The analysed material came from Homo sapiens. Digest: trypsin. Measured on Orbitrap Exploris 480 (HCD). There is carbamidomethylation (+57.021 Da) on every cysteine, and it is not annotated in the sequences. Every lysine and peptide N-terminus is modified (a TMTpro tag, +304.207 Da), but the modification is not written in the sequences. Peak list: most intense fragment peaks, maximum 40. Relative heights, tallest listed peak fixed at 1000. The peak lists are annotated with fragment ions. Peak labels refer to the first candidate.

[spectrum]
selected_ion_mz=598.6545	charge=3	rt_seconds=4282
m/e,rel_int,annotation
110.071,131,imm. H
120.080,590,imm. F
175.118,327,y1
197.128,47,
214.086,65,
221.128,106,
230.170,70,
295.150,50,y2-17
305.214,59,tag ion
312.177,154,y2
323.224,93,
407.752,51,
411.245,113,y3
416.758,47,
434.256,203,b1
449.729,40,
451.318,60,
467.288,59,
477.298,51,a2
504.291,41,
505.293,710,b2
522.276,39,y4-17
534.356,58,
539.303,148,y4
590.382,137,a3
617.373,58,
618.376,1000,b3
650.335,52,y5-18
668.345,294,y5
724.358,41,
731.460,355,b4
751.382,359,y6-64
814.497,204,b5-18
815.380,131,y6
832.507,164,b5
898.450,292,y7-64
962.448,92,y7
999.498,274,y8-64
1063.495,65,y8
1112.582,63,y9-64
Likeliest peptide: EALLTFM[Oxidation]EQVHR (very high, 99%)
Modified residues: oxidation on M7
Chemical formula: C73[13C]7H129N19[15N]2O23S
Monoisotopic mass: 1792.9466 Da
Mass error: -2.8 ppm
Backbone bonds with an ion: 11 of 11
Protein match: Adipocyte enhancer-binding protein 1 (AEBP1, Q8IUX7)
Position in protein: 895-906
Species: Homo sapiens
Neutral mass: 1792.942 Da
Residues whose order the peaks leave open: none